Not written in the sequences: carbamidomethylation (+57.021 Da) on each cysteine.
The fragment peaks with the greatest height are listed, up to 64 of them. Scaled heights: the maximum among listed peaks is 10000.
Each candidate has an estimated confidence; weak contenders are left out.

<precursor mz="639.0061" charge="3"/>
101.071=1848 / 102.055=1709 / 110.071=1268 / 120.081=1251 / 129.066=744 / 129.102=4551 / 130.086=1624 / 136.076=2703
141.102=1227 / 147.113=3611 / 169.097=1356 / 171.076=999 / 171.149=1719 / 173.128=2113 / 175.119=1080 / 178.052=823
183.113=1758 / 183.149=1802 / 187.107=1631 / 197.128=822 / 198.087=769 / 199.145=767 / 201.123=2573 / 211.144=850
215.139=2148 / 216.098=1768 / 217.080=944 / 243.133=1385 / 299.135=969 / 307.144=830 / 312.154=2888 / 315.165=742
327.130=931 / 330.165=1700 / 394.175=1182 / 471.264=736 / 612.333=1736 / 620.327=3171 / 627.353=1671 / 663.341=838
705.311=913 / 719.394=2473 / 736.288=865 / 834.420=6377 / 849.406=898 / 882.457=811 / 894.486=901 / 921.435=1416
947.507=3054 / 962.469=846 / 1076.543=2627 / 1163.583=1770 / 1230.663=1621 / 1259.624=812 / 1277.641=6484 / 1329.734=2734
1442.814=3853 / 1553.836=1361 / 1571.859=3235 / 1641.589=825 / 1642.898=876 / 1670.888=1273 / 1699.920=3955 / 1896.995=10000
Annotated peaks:
m/z 147.113: y1 +K
m/z 307.144: y2 +C
m/z 394.175: y3 +S
m/z 1230.663: y11
m/z 1329.734: y12 +V
m/z 1442.814: y13 +L
m/z 1571.859: y14 +E
m/z 1642.898: y15 +A
m/z 1699.920: y16 +G
m/z 216.098: b2 +QS
m/z 129.102: y1-H2O
m/z 130.086: y1-NH3
m/z 1553.836: y14-H2O
m/z 198.087: b2-H2O
m/z 327.130: b4-NH3
m/z 101.071: a1
m/z 315.165: internal-GASV
m/z 102.055: imm(E)
Proposed sequence: QSGAELVRPGASVK[+27.9949]LSCK 0.65 or QSGAELVRPGAS[+27.9949]VKLSCK 0.10
Positional isomers that this scan does not fully resolve.
Observed mass: 1913.996 Da

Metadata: The sample material stems from Mus musculus. The sample: material: testis; genotype: wild type; treatment: anti-DNALI1 immunoprecipitation; extract: anti-DNALI1 immunoprecipitate; method: Orbitrap Fusion HCD DDA. Cleaved with trypsin. Processing: isotope clusters collapsed and converted to charge 1; other peaks left as measured.